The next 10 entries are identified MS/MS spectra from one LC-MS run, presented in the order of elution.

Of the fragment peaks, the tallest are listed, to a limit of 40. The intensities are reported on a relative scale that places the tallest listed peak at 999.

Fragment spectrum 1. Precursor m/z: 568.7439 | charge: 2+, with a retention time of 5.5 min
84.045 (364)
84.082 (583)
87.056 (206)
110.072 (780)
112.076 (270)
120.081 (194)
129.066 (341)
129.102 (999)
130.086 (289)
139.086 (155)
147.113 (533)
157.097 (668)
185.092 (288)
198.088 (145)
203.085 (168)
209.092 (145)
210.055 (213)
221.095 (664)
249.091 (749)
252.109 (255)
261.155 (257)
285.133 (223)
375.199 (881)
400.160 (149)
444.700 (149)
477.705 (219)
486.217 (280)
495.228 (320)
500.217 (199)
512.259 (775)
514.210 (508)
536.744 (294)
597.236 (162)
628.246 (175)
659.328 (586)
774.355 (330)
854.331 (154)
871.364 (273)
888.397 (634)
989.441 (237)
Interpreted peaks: 129.10 (y1-H2O+) | 375.20 (y3+) | 110.07 (imm H) | 512.26 (y4+) | 249.09 (b2+) | 221.10 (a2+) | 888.40 (y7+) | 659.33 (y5+) | 84.08 (imm K-NH3) | 147.11 (y1+) | 774.36 (y6+) | 495.23 (y8++) | 536.74 (p-CH4SO++) | 130.09 (y1-NH3+) | 185.09 (b2-CH4SO+) | 486.22 (y8-H2O++) | 871.36 (y7-NH3+) | 261.16 (y2+) | 252.11 (internal-HN) | 989.44 (y8+) | 285.13 (internal-FH) | 87.06 (imm N) | 120.08 (imm F) | 400.16 (internal-DFH) | 444.70 (y7++)
Putative IDs:
1. M(+15.99)TNDFHNNK (99%)
Modifications: oxidation on M1 | Molecular formula: C46H69N15O17S | Theoretical neutral mass: 1135.4717 Da | Error: +1.4 ppm | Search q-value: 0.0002 | Species: Caenorhabditis elegans

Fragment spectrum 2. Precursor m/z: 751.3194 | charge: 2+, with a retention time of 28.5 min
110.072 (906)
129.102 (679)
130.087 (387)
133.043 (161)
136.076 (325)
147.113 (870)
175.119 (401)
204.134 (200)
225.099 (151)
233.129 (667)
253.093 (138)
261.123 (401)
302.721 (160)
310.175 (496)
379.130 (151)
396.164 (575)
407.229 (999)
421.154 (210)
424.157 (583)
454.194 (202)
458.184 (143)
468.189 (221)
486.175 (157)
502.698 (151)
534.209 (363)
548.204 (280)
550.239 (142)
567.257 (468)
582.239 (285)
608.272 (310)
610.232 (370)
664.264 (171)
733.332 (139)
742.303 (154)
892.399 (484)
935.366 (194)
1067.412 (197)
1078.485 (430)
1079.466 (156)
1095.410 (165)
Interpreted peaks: 407.23 (y3+) | 110.07 (imm H) | 147.11 (y1+) | 129.10 (y1-H2O+) | 233.13 (internal-PY-CO) | 424.16 (b4+) | 396.16 (a4+) | 310.18 (y2+) | 892.40 (y7+) | 567.26 (y4+) | 1078.49 (y8+) | 261.12 (internal-PY) | 130.09 (y1-NH3+) | 610.23 (b5+) | 136.08 (imm Y) | 608.27 (y9++) | 582.24 (a5+) | 548.20 (b9++) | 468.19 (b8++) | 421.15 (internal-C(+57.02)PY) | 1067.41 (a9+) | 935.37 (b8+) | 1095.41 (b9+) | 133.04 (imm C(cam)) | 486.18 (internal-STHC(+57.02)) | 742.30 (p-H2O++) | 225.10 (internal-DH-CO) | 550.24 (y4-NH3+) | 253.09 (internal-DH)
Putative IDs:
1. GNDHWSTHC(+57.02)PYK (99%)
Modifications: carbamidomethylation on C9 | Molecular formula: C65H88N20O20S | Theoretical neutral mass: 1500.6204 Da | Error: +2.5 ppm | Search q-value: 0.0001 | Species: Caenorhabditis elegans

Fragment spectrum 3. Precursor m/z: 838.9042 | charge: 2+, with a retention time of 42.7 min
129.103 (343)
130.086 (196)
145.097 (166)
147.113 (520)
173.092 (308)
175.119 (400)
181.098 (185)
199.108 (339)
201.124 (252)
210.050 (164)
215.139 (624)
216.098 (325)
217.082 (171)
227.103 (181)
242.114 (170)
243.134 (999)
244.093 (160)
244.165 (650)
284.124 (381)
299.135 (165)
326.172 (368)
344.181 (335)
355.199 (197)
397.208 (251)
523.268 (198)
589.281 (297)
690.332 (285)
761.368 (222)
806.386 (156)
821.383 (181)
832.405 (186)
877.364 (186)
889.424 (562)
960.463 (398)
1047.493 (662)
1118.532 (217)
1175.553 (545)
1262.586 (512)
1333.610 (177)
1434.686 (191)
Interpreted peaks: 243.13 (b2+) | 1047.49 (y11+) | 244.17 (y2+) | 215.14 (a2+) | 889.42 (y9+) | 1175.55 (b14+) | 147.11 (y1+) | 1262.59 (y14+) | 960.46 (y10+) | 326.17 (b3-H2O+) | 129.10 (y1-H2O+) | 199.11 (internal-EP-CO) | 344.18 (b3+) | 216.10 (internal-ASG) | 173.09 (internal-TA) | 589.28 (y5+) | 690.33 (y6+) | 397.21 (b4-H2O+) | 761.37 (y7+) | 1118.53 (y12+) | 355.20 (y3-H2O+) | 130.09 (y1-NH3+) | 832.41 (y8+) | 227.10 (internal-EP) | 1333.61 (y15+) | 217.08 (internal-SE) | 145.10 (internal-TA-CO)
Putative IDs:
1. IETASGASAGAATSEEPK (99%)
Modifications: none | Molecular formula: C68H113N19O30 | Theoretical neutral mass: 1675.7901 Da | Error: +2.2 ppm | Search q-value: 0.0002 | Species: Caenorhabditis elegans

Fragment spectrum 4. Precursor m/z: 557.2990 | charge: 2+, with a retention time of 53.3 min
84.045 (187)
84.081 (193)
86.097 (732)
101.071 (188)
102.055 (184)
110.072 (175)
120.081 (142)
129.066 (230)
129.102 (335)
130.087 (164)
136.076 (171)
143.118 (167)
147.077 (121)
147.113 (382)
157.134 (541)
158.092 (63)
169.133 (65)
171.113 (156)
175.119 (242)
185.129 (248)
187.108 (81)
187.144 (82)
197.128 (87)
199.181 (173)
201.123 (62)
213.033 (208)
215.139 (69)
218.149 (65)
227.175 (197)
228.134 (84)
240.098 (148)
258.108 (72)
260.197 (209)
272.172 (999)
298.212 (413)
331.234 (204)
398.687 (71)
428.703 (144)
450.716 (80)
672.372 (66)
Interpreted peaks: 272.17 (y2+) | 86.10 (imm L/I) | 157.13 (a2+) | 185.13 (b2+) | 175.12 (y1+) | 101.07 (imm Q) | 84.05 (imm E-H2O) | 102.06 (imm E) | 672.37 (y6+) | 158.09 (y1-NH3+)
Putative IDs:
1. AIEQSVVDPR (90%)
Modifications: none | Molecular formula: C47H80N14O17 | Theoretical neutral mass: 1112.5826 Da | Error: +0.8 ppm | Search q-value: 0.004 | Species: Caenorhabditis elegans

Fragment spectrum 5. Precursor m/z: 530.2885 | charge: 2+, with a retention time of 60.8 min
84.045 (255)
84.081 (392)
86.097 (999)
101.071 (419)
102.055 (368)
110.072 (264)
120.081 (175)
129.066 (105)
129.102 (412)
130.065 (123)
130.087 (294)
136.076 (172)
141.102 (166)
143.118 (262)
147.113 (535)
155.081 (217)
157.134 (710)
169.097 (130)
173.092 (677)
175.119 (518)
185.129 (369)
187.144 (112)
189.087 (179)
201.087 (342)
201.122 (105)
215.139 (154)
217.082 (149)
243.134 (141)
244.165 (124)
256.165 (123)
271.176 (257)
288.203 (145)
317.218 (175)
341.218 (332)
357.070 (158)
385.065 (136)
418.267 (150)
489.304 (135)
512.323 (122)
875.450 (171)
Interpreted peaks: 86.10 (imm L/I) | 157.13 (a2+) | 147.11 (y1+) | 129.10 (y1-H2O+) | 84.08 (imm K-NH3) | 185.13 (b2+) | 102.06 (imm E) | 130.09 (y1-NH3+) | 84.05 (imm E-H2O) | 875.45 (y9+) | 256.17 (b3+)
Putative IDs:
1. AIAASLADAEK (90%)
Modifications: none | Molecular formula: C45H78N12O17 | Theoretical neutral mass: 1058.5608 Da | Error: +1.6 ppm | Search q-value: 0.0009 | Species: Caenorhabditis elegans

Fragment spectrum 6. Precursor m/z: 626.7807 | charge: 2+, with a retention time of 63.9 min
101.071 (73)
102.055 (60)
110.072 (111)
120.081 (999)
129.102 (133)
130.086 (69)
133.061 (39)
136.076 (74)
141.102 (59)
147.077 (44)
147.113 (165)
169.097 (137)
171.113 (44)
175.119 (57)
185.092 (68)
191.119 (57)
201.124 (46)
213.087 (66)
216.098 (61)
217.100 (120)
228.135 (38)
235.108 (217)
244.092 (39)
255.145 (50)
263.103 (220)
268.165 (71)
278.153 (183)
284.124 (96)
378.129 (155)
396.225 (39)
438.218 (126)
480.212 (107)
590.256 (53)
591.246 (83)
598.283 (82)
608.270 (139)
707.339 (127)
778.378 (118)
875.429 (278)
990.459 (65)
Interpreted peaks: 120.08 (imm F) | 875.43 (y8+) | 263.10 (b2+) | 235.11 (a2+) | 278.15 (y2+) | 147.11 (y1+) | 378.13 (b3+) | 608.27 (y5+) | 169.10 (internal-PA) | 129.10 (y1-H2O+) | 707.34 (y6+) | 438.22 (y8++) | 778.38 (y7+) | 480.21 (y4+) | 284.12 (internal-DPA) | 591.25 (y5-NH3+) | 598.28 (internal-PAVQSD) | 101.07 (imm Q) | 268.17 (internal-PAV) | 130.09 (y1-NH3+) | 185.09 (internal-DP-CO) | 213.09 (internal-DP) | 990.46 (y9+) | 216.10 (internal-QS) | 141.10 (internal-PA-CO) | 590.26 (y5-H2O+) | 171.11 (internal-AV) | 396.23 (internal-PAVQ) | 228.14 (internal-VQ)
Putative IDs:
1. FDDPAVQSDMK (99%)
Modifications: none | Molecular formula: C53H81N13O20S | Theoretical neutral mass: 1251.5442 Da | Error: +2.1 ppm | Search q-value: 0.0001 | Species: Caenorhabditis elegans

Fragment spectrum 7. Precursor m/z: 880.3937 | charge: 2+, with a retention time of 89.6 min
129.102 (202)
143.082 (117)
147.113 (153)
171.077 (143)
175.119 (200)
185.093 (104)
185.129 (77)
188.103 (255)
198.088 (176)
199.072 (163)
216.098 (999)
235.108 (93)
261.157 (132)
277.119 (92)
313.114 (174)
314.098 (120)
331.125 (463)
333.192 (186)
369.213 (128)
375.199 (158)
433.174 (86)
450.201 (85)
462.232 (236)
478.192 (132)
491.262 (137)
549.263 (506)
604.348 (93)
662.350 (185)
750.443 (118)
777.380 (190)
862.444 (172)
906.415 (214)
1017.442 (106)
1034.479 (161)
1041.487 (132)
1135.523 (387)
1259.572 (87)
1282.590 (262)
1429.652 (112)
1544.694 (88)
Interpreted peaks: 216.10 (b2+) | 549.26 (y5+) | 331.13 (b3+) | 1135.52 (y10+) | 1282.59 (y11+) | 188.10 (a2+) | 462.23 (y4+) | 906.42 (y8+) | 129.10 (y1-H2O+) | 777.38 (y7+) | 662.35 (y6+) | 198.09 (b2-H2O+) | 313.11 (b3-H2O+) | 199.07 (b2-NH3+) | 1034.48 (y9+) | 375.20 (y3+) | 147.11 (y1+) | 478.19 (b4+) | 261.16 (y2+) | 314.10 (b3-NH3+) | 1429.65 (y12+) | 1017.44 (y9-NH3+) | 1544.69 (y13+) | 450.20 (a4+)
Putative IDs:
1. NTDFFTQEDISSNNK (99%)
Modifications: none | Molecular formula: C74H110N20O30 | Theoretical neutral mass: 1758.7697 Da | Error: +1.8 ppm | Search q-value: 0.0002 | Species: Caenorhabditis elegans

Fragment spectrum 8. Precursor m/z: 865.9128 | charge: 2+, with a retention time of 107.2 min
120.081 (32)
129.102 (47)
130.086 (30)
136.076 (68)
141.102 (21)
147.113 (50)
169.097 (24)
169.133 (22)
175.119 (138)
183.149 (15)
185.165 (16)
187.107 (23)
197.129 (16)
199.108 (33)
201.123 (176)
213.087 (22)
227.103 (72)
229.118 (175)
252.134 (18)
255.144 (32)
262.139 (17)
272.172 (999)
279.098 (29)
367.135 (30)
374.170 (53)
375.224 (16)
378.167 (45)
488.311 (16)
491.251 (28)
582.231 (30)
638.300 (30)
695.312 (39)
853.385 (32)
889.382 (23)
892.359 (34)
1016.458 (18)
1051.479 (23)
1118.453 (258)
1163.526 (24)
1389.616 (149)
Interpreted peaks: 272.17 (y2+) | 201.12 (a2+) | 229.12 (b2+) | 1389.62 (y12+) | 175.12 (y1+) | 227.10 (internal-PE) | 136.08 (imm Y) | 374.17 (internal-PEF) | 695.31 (y12++) | 199.11 (internal-PE-CO) | 255.14 (y2-NH3+) | 853.39 (y8+) | 120.08 (imm F) | 638.30 (y6+) | 367.14 (internal-HGGD) | 1163.53 (y10+) | 213.09 (internal-DP) | 1016.46 (y9+)
Putative IDs:
1. DLIPEFYSQHGGDPR (99%)
Modifications: none | Molecular formula: C77H111N21O25 | Theoretical neutral mass: 1729.8060 Da | Error: +2.9 ppm | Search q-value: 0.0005 | Species: Caenorhabditis elegans

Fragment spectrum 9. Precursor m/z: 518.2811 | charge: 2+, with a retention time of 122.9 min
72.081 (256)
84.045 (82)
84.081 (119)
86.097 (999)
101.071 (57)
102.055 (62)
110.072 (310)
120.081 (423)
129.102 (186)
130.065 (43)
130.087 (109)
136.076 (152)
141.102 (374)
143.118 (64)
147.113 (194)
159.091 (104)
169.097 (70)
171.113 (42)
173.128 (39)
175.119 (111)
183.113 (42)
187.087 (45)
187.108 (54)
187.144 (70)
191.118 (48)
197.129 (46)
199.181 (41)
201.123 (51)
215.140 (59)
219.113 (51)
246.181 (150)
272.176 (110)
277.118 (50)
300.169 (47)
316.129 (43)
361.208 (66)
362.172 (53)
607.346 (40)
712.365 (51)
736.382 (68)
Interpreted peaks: 86.10 (imm L/I) | 120.08 (imm F) | 72.08 (imm V) | 147.11 (y1+) | 129.10 (y1-H2O+) | 246.18 (y2+) | 84.08 (imm K-NH3) | 272.18 (a2+) | 130.09 (y1-NH3+) | 159.09 (imm W) | 84.05 (imm E-H2O) | 736.38 (y6+) | 361.21 (y3+) | 102.06 (imm E) | 362.17 (internal-FVD) | 277.12 (internal-EF) | 300.17 (b2+) | 316.13 (internal-WE) | 607.35 (y5+)
Putative IDs:
1. IWEFVDVK (99%)
Modifications: none | Molecular formula: C51H74N10O13 | Theoretical neutral mass: 1034.5437 Da | Error: +3.8 ppm | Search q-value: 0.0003 | Species: Caenorhabditis elegans

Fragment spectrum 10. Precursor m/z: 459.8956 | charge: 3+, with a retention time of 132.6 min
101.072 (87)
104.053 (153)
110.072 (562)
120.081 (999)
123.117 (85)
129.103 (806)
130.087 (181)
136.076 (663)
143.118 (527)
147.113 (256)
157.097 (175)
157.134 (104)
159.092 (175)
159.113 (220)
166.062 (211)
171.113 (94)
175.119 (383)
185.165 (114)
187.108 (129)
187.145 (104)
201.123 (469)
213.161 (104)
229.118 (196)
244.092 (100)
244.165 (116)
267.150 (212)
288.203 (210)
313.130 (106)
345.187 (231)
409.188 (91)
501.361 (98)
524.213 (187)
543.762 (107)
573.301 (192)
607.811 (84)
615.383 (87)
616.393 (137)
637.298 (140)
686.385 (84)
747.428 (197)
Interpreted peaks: 129.10 (a2+) | 175.12 (y1+) | 345.19 (y3-CH4SO+) | 573.30 (y5-CH4SO+) | 524.21 (y4+) | 157.10 (b2+) | 104.05 (imm M) | 637.30 (y5+) | 409.19 (y3+) | 101.07 (imm Q) | 686.39 (y6-CH4SO+)
Putative IDs:
1. GVDLDQLLDM(+15.99)SR (90%)
Modifications: oxidation on M10 | Molecular formula: C56H96N16O22S | Theoretical neutral mass: 1376.6606 Da | Error: +3.2 ppm | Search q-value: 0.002 | Species: Caenorhabditis elegans

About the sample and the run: The study's record names Caenorhabditis elegans and Homo sapiens. Digestion was done with trypsin. Acquisition details: instrument Q Exactive HF, fragmentation HCD.